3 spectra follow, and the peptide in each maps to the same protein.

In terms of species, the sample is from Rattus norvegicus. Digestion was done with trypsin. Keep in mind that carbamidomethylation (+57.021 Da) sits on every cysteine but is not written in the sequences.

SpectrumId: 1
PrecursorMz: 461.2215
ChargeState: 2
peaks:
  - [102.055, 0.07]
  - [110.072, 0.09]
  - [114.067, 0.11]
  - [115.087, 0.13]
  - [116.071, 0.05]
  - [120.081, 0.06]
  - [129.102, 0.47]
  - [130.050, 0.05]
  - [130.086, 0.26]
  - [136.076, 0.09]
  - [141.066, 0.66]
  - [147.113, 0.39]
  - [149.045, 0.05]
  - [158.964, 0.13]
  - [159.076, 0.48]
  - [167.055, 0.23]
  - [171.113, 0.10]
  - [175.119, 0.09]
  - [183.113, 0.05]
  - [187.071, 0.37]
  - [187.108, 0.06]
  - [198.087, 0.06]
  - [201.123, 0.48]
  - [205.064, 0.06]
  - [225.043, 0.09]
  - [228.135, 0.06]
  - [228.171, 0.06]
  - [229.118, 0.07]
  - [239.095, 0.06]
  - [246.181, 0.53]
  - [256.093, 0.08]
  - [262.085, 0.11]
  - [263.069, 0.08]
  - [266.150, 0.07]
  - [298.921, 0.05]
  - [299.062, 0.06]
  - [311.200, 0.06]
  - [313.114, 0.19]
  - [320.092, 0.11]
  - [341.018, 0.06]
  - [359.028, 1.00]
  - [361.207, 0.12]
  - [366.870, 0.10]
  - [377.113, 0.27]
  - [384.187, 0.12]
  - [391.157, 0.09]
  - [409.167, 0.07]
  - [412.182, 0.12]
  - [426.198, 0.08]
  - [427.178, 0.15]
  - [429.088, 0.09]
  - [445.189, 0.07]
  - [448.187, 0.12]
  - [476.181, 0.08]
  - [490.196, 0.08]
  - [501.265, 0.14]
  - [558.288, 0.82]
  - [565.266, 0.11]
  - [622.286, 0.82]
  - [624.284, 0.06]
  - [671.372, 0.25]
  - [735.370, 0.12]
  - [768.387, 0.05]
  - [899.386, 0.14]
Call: ADLGGM(ox)DVK
Certainty: 99%
Also possible: none in contention
What each peak is: 129.102 (y1-H2O), 130.086 (y1-NH3), 147.113 (y1), 159.076 (a2), 187.071 (b2), 228.135 (internal LGG), 228.171 (y2-H2O), 246.181 (y2), 262.085 (internal GGM(ox)), 320.092 (internal GM(ox)D), 361.207 (y3), 377.113 (internal GGM(ox)D), 501.265 (y5-CH4SO), 558.288 (y6-CH4SO), 565.266 (y5), 622.286 (y6), 671.372 (y7-CH4SO), 735.370 (y7)

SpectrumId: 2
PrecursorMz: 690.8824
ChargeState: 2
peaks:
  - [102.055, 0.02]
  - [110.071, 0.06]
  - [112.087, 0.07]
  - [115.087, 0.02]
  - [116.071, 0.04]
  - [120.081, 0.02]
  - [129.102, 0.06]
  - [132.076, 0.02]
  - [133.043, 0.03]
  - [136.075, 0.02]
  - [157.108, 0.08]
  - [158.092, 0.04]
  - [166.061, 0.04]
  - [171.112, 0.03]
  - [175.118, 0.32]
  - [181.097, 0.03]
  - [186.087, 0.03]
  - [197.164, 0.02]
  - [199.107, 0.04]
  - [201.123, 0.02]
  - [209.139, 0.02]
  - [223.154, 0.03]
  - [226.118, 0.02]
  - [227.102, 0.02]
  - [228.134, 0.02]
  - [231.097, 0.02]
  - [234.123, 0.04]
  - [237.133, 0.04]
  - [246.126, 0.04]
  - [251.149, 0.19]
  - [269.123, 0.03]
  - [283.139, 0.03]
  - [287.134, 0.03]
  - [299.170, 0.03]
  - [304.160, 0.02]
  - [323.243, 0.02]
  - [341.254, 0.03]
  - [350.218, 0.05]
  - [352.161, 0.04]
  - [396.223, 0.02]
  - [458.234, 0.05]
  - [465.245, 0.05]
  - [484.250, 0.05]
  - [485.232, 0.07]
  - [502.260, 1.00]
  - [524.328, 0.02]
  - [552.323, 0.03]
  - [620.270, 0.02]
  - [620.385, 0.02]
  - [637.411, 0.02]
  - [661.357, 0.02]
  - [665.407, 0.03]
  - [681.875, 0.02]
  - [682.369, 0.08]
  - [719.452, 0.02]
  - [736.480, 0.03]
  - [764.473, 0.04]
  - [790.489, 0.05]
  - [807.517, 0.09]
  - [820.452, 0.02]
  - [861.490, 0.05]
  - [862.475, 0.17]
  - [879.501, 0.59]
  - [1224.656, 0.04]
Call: RPANILVDPTER
Certainty: 99%
Also possible: none in contention
What each peak is: 102.055 (E immonium), 112.087 (R-NH3 immonium), 157.108 (y1-H2O), 158.092 (y1-NH3), 171.112 (internal PT-CO), 175.118 (y1), 181.097 (internal PT-H2O), 186.087 (internal AN), 199.107 (internal PT), 228.134 (internal NI), 231.097 (internal TE), 237.133 (b2-NH3), 283.139 (internal PAN), 287.134 (y2-NH3), 299.170 (internal ANI), 304.160 (y2), 396.223 (internal PANI), 484.250 (y4-H2O), 485.232 (y4-NH3), 502.260 (y4), 524.328 (a5), 552.323 (b5), 637.411 (a6), 665.407 (b6), 681.875 (precursor-H2O²⁺), 682.369 (precursor-NH3²⁺), 736.480 (a7), 764.473 (b7), 861.490 (b8-H2O), 862.475 (b8-NH3), 879.501 (b8), 1224.656 (y11)

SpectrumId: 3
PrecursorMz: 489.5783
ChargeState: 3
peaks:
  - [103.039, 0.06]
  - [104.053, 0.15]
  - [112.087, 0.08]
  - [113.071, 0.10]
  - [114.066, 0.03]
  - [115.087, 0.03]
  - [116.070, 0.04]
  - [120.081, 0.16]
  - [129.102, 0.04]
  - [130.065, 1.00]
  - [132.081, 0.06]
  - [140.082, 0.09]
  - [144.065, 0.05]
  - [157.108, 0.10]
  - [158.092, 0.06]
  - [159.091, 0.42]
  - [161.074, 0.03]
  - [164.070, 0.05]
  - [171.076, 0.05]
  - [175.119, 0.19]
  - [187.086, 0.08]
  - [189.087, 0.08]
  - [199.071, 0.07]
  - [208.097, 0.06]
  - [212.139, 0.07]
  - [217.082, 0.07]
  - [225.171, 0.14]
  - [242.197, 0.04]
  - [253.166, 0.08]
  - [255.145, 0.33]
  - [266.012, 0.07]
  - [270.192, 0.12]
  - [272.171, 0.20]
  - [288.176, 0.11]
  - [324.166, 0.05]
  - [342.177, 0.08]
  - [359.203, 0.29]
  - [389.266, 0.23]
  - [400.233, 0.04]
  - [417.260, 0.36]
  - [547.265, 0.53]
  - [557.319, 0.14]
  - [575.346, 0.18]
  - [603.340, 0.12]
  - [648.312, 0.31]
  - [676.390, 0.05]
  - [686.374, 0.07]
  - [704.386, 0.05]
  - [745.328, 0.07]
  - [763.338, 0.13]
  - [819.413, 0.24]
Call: RLFWTDTGMSPR
Certainty: 99%
Also possible: none in contention
What each peak is: 104.053 (M immonium), 112.087 (R-NH3 immonium), 120.081 (F immonium), 157.108 (y1-H2O), 158.092 (y1-NH3), 159.091 (W immonium), 175.119 (y1), 189.087 (internal TD-CO), 199.071 (internal TD-H2O), 217.082 (internal TD), 242.197 (a2), 253.166 (b2-NH3), 255.145 (y2-NH3), 270.192 (b2), 272.171 (y2), 342.177 (y3-NH3), 359.203 (y3), 389.266 (a3), 400.233 (b3-NH3), 417.260 (b3), 547.265 (y5), 575.346 (a4), 603.340 (b4), 648.312 (y6), 676.390 (a5), 686.374 (b5-H2O), 704.386 (b5), 745.328 (y7-H2O), 763.338 (y7), 819.413 (b6)

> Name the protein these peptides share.
Pro-epidermal growth factor (Egf, P07522).

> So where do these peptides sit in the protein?
RPANILVDPTER (160-171), ADLGGMDVK (186-194), RLFWTDTGMSPR (613-624).

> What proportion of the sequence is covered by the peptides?
In residues: 33 of 1133, or 3%.